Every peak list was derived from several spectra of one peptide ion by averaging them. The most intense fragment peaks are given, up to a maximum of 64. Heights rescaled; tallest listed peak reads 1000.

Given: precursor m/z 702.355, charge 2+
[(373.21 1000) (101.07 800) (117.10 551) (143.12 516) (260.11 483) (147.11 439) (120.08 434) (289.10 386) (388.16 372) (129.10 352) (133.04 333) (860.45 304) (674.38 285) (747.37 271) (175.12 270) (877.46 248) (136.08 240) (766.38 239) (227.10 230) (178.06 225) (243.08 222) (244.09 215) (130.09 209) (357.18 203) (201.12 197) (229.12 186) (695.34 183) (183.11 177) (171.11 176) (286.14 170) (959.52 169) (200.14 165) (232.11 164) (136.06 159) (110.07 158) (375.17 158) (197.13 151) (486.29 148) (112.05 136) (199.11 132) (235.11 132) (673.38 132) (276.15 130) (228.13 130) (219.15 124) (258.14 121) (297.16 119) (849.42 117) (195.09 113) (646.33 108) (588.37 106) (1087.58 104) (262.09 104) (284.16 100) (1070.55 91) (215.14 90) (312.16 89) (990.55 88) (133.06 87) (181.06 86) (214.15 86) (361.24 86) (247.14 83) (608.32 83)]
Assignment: [+57.0215]-VC[+57.0215]QVLTC[+57.0215]LPEK (confidence 99%)
Modifications: carbamidomethylation on the N-terminus, carbamidomethylation on C2 and carbamidomethylation on C7
Theoretical neutral mass: 1402.6949 Da
Share of listed intensity explained: 37%
Order not fixed by the main ion series: V1-C2
Peaks accounted for: y1 = 147.11, y2 = 276.15, y3 = 373.21, y4 = 486.29, y5 = 646.33, y6 = 747.37, y7 = 860.45, y8 = 959.52, y9 = 1087.58, y1-NH3 = 130.09, y2-H2O = 258.14, y9-NH3 = 1070.55, a1 = 129.10, int LTC[+57.0215] = 375.17, int C[+57.0215]QV = 388.16, imm(Q) = 101.07, imm(C(cam)) = 133.04

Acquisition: Biological source: Escherichia coli. Fragment ions were generated by HCD.